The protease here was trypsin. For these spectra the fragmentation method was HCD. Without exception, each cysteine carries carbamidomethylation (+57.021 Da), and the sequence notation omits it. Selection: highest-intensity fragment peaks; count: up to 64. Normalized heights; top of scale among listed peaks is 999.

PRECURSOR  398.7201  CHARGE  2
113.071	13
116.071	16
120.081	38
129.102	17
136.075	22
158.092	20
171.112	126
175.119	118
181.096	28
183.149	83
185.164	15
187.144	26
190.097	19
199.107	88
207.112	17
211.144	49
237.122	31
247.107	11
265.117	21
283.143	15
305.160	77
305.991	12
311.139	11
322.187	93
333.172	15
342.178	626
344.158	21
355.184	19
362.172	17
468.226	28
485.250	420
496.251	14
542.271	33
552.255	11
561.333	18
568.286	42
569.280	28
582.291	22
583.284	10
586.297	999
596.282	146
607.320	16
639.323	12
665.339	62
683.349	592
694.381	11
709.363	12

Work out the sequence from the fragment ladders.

For the precursor at m/z 398.7201 in charge state 2+, the neutral mass is 795.426 Da.

For the y series, read from the C-terminus and start from water plus a proton (19.018):
y1 175.119: +156.101 = R
y2 322.187: +147.068 = F
y3 485.250: +163.063 = Y
y4 586.297: +101.047 = T
y5 683.349: +97.052 = P
Mass difference, last y ion to MH+: 113.08 = L/I

The matched sequence, LPTYFR, has a theoretical mass of 795.428 Da. Caveat: nothing in these steps tells L from I.

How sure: 99%
Ion assignments: {"120.08": "Imm-F", "136.08": "Imm-Y", "158.09": "y1-NH3", "171.11": "PT-CO internal", "175.12": "y1", "181.10": "PT-H2O internal", "183.15": "a2", "199.11": "PT internal", "211.14": "b2", "237.12": "TY-CO internal", "247.11": "TY-H2O internal", "265.12": "TY internal", "283.14": "YF-CO internal", "305.16": "y2-NH3", "311.14": "YF internal", "322.19": "y2", "333.17": "y5-H2O++", "342.18": "y5++", "344.16": "PTY-H2O internal", "362.17": "PTY internal", "468.23": "y3-NH3", "485.25": "y3", "568.29": "y4-H2O", "586.30": "y4", "665.34": "y5-H2O", "683.35": "y5"}